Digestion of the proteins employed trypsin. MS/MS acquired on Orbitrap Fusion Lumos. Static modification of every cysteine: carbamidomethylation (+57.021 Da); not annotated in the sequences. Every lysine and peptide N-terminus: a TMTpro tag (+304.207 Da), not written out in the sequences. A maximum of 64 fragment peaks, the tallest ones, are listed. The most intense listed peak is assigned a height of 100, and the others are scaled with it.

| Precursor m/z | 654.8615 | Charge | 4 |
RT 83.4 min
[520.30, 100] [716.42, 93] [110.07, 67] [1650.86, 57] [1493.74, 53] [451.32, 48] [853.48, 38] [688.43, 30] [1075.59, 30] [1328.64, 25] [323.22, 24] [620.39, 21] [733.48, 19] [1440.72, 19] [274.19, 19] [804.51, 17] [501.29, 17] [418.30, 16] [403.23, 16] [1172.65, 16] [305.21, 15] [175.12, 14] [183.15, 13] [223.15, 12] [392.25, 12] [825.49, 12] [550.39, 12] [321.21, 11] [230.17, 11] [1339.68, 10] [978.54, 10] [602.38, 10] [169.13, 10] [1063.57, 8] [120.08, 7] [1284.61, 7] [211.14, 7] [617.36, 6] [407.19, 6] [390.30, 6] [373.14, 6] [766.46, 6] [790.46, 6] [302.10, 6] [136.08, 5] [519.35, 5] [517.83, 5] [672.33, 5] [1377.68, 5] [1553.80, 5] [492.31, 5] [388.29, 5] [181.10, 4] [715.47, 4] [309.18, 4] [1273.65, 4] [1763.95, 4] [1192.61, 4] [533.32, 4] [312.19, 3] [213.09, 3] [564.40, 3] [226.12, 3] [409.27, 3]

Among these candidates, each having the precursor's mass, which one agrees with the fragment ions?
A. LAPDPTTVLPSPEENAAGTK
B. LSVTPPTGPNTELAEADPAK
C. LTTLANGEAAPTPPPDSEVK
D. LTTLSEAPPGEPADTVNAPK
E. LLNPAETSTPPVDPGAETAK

C (LTTLANGEAAPTPPPDSEVK).

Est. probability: 0.90
Fragment assignments: 305.21 intact tag, 390.30 a1, 407.19 internal-PPPD, 418.30 b1, 451.32 y1, 519.35 b2, 550.39 y2, 602.38 b3-H2O, 620.39 b3, 715.47 b4-H2O, 733.48 b4, 766.46 y4, 804.51 b5, 978.54 y6, 1075.59 y7, 1172.65 y8